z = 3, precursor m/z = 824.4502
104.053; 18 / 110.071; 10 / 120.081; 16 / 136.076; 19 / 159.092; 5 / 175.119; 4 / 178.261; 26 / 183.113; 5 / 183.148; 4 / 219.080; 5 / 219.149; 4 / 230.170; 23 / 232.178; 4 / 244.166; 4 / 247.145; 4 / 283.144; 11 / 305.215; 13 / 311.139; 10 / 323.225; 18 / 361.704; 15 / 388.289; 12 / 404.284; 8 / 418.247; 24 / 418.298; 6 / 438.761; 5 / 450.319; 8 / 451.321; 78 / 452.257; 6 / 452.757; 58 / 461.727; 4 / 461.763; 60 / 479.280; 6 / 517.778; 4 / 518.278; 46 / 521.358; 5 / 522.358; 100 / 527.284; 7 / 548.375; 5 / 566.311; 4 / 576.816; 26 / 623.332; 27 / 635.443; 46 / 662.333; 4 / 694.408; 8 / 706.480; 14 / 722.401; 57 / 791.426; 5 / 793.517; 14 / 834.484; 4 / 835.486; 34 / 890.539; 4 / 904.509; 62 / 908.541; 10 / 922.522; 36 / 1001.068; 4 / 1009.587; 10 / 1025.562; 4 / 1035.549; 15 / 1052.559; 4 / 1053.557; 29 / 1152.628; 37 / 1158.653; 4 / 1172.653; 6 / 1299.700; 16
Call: (tmtpro)-SSSGVLSMVFYTDSAIAK(tmtpro)
Match confidence: 99%
Molecular formula: C98[13C]14H181N21[15N]4O34S
Error: +0.5 ppm
Bond coverage: 16 of 17
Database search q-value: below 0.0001
Annotated peaks: 104.053 = imm(M), 120.081 = imm(F), 136.076 = imm(Y), 219.080 = int(SM), 219.149 = int(VF-CO), 247.145 = int(VF), 283.144 = int(FY-CO), 305.215 = cleaved tag, 311.139 = int(FY), 451.321 = y1, 479.280 = b2, 522.358 = y2, 566.311 = b3, 623.332 = b4, 635.443 = y3, 694.408 = a5, 706.480 = y4, 722.401 = b5, 793.517 = y5, 835.486 = b6, 904.509 = b7-H2O, 908.541 = y6, 922.522 = b7, 1009.587 = y7, 1025.562 = a8, 1035.549 = b8-H2O, 1053.557 = b8, 1152.628 = b9, 1172.653 = y8, 1299.700 = b10

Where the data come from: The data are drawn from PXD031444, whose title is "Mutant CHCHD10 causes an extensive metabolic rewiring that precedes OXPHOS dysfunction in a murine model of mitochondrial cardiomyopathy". Sample: Mus musculus. Conditions of this sample: material: heart. The digesting enzyme was trypsin. The instrument was Orbitrap Fusion Lumos, and the fragmentation method was HCD.